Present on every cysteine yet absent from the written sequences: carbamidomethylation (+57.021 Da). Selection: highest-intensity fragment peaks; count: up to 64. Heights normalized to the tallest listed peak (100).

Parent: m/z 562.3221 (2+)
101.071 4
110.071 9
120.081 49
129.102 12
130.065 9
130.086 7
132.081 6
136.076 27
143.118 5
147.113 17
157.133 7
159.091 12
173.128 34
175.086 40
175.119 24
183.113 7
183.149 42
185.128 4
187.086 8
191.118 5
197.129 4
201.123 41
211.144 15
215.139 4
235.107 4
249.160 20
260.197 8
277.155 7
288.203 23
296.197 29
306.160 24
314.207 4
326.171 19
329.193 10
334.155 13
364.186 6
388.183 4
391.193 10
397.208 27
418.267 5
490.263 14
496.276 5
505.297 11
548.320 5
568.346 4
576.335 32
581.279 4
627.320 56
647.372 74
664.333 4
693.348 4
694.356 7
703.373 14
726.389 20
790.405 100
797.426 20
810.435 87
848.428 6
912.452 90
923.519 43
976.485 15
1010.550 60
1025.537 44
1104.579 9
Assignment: ISLYAASSAIK 0.99
Molecular formula: C51H86N12O16 | Calculated monoisotopic mass: 1122.6285 Da | Share of listed intensity explained: 40% | Bond coverage: 9 of 10 | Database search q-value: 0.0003 | Residues whose order the peaks leave open: S8-A9
Matched peaks:
101.071 4 unknown
110.071 9 unknown
120.081 49 unknown
129.102 12 y1-H2O
130.065 9 unknown
130.086 7 y1-NH3
132.081 6 unknown
136.076 27 imm. Y
143.118 5 unknown
147.113 17 y1
157.133 7 unknown
159.091 12 unknown
173.128 34 a2
175.086 40 unknown
175.119 24 unknown
183.113 7 b2-H2O
183.149 42 unknown
185.128 4 unknown
187.086 8 unknown
191.118 5 unknown
197.129 4 unknown
201.123 41 b2
211.144 15 unknown
215.139 4 unknown
235.107 4 unknown
249.160 20 unknown
260.197 8 y2
277.155 7 unknown
288.203 23 unknown
296.197 29 b3-H2O
306.160 24 unknown
314.207 4 b3
326.171 19 unknown
329.193 10 unknown
334.155 13 unknown
364.186 6 int. SLY
388.183 4 unknown
391.193 10 unknown
397.208 27 y8-NH3^2
418.267 5 y4
490.263 14 unknown
496.276 5 unknown
505.297 11 y5
548.320 5 unknown
568.346 4 unknown
576.335 32 y6
581.279 4 unknown
627.320 56 unknown
647.372 74 y7
664.333 4 unknown
693.348 4 unknown
694.356 7 unknown
703.373 14 unknown
726.389 20 unknown
790.405 100 unknown
797.426 20 unknown
810.435 87 y8
848.428 6 unknown
912.452 90 unknown
923.519 43 y9
976.485 15 unknown
1010.550 60 y10
1025.537 44 unknown
1104.579 9 unknown

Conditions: Origin (species): Nicotiana benthamiana. Recorded for this sample: material: leaf nuclear fractions and isolated Cajal bodies; extract: fluorescence-activated sorted nuclei and particles, crosslink reversed; method: label-free, Orbitrap Exploris 480, top20 HCD; pooled peak list. Enzyme used for proteolysis: trypsin. Fragments with a clear isotope pattern were recalculated as singly charged ions.